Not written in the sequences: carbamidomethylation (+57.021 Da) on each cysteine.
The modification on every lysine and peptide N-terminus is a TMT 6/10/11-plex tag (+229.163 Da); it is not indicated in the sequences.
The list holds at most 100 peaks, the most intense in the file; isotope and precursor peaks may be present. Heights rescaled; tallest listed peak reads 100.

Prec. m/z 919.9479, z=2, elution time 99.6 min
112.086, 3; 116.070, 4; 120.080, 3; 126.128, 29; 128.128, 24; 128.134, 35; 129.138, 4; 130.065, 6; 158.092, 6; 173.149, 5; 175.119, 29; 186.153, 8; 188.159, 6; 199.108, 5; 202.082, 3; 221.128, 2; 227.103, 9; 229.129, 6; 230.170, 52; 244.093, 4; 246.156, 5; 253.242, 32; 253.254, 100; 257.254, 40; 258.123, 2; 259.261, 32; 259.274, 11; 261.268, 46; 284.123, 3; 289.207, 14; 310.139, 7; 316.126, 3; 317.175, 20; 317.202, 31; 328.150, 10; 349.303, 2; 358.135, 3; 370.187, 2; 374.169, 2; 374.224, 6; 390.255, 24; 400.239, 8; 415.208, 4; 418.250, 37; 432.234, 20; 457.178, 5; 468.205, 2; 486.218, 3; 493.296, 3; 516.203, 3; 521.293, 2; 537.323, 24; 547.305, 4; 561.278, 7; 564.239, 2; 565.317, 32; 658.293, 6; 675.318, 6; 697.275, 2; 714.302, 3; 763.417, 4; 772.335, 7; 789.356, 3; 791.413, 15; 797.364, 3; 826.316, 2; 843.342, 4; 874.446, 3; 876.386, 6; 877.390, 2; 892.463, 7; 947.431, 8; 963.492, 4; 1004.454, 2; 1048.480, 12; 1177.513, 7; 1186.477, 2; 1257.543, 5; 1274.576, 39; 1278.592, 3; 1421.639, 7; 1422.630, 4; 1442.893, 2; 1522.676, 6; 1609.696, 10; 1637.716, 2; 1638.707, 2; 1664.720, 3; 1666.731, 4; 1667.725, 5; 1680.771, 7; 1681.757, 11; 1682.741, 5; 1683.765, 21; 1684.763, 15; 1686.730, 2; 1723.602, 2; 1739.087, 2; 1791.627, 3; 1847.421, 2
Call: STFPETASNNEWAR (prob. 0.99)
PTMs: only the fixed ones | Chemical formula: C77[13C]4H120N21[15N]O27 | Monoisotopic mass: 1837.8798 Da | Precursor mass error: +0.8 ppm | Intensity explained: 56% | From protein: 26S proteasome regulatory subunit RPN3 (MGAL_10B088474, A0A8B6GHX0) | Residues: 280-293 | Organism: Mytilus galloprovincialis | Neutral mass: 1837.881 Da | Residues whose order the peaks leave open: none
Ion assignments: immonium R-NH3 = 112.086; immonium F = 120.080; reporter ion = 126.128; reporter ion = 128.128; reporter ion = 128.134; reporter ion = 129.138; y1-NH3 = 158.092; y1 = 175.119; PE-CO internal = 199.108; SN internal = 202.082; PE internal = 227.103; y2-NH3 = 229.129; tag ion = 230.170; NE internal = 244.093; y2 = 246.156; WA internal = 258.123; a1 = 289.207; PET-H2O internal = 310.139; EW internal = 316.126; b1 = 317.202; PET internal = 328.150; NNE internal = 358.135; FPE internal = 374.169; a2 = 390.255; b2-H2O = 400.239; y3-NH3 = 415.208; b2 = 418.250; y3 = 432.234; PETAS internal = 486.218; a3 = 537.323; b3-H2O = 547.305; y4 = 561.278; b3 = 565.317; y5-NH3 = 658.293; y5 = 675.318; a5 = 763.417; y6-NH3 = 772.335; y6 = 789.356; b5 = 791.413; b6-H2O = 874.446; y7 = 876.386; y7 13C = 877.390; b6 = 892.463; y8 = 947.431; b7 = 963.492; y9 = 1048.480; y10 = 1177.513; y11-NH3 = 1257.543; y11 = 1274.576; y12 = 1421.639; y13 = 1522.676

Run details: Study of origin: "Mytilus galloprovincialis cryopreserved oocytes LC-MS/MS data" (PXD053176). Sample organism: Mytilus galloprovincialis. Sample conditions: material: oocytes; multiplexed conditions: seawater control, DMSO 1.5 M, ethylene glycol 1.5 M, each cryoprotectant with flash freezing or monitored slow freezing; fraction: 3. Cleavage enzyme: trypsin. The instrument in this experiment was LTQ Orbitrap Elite.